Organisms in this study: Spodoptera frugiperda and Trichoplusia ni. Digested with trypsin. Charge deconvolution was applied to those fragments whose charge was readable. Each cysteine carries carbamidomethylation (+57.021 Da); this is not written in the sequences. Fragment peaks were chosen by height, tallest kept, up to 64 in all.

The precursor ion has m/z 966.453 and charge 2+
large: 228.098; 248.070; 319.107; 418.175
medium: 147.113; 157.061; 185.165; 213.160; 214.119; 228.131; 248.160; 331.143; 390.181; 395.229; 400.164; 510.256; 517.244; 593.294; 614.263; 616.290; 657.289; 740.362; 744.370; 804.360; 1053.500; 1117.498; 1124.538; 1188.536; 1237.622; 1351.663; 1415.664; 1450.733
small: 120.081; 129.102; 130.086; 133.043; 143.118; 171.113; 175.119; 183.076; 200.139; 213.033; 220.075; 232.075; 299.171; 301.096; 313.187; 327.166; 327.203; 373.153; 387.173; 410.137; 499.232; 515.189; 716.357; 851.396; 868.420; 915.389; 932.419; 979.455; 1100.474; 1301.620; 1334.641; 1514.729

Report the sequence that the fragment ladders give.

The precursor ion at m/z 966.453 carries charge 2+, so its neutral mass is 1930.891 Da.

y ions, from the C-terminus, starting at water plus a proton (19.018):
y1 147.113: +128.095 = K
y2 248.160: +101.047 = T
y3 395.229: +147.069 = F
y4 510.256: +115.027 = D
y5 657.289: +147.033 = M(+15.99)
y6 804.360: +147.071 = F
y7 932.419: +128.059 = Q
y9 1117.498: +185.079 = a gap that fits A + N, or G + Q (order open)
y10 1188.536: +71.038 = A
y11 1301.620: +113.084 = L/I
y12 1415.664: +114.044 = N
y13 1514.729: +99.065 = V
Going from the last y ion to the whole peptide (MH+): 417.17 = unidentified residues

In the b series, reading runs from the N-terminus and begins at a proton (1.007):
b2 248.070: +247.063 = a gap that fits C(+57.02) + S (order open)
b3 319.107: +71.037 = A
b4 418.175: +99.068 = V
b5 517.244: +99.069 = V
b7 744.370: +227.126 = a gap that fits A + R, or L/I + N, or Q + V (order open)

The steps fix (247.063 Da)AVVNLA(185.079 Da)QFM(+15.99)DFTK, where a mass stands for residues that they leave open. Read L as L or I.

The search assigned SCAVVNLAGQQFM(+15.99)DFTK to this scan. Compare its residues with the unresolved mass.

Gap 247.063 -> SC(+57.02) (247.063)
Gap 185.079 -> GQ (185.080)
Calculated mass 1930.892 Da; observed 1930.891 Da.

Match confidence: almost certain
Labelled peaks: imm F at 120.081; y1-H2O at 129.102; y1-NH3 at 130.086; imm C(cam) at 133.043; int. AV-CO at 143.118; y1 at 147.113; int. AV at 171.113; int. VN at 214.119; a2 at 220.075; int. CA at 232.075; b2 at 248.070; y2 at 248.160; int. NLA at 299.171; b3-H2O at 301.096; int. VVN at 313.187; b3 at 319.107; int. VNL at 327.203; int. CAV at 331.143; a4 at 390.181; y3 at 395.229; b4-H2O at 400.164; int. FM(+15.99)D at 410.137; b4 at 418.175; b5-H2O at 499.232; y4 at 510.256; b5 at 517.244; y5-CH4SO at 593.294; b6-NH3 at 614.263; y5 at 657.289; y6-CH4SO at 740.362; b7 at 744.370; y6 at 804.360; y7-CH4SO at 868.420; y7-NH3 at 915.389; y7 at 932.419; y9-CH4SO at 1053.500; y9-NH3 at 1100.474; y9 at 1117.498; y10-CH4SO at 1124.538; y10 at 1188.536; y11-CH4SO at 1237.622; y11 at 1301.620; y12-CH4SO at 1351.663; y12 at 1415.664; y13-CH4SO at 1450.733; y13 at 1514.729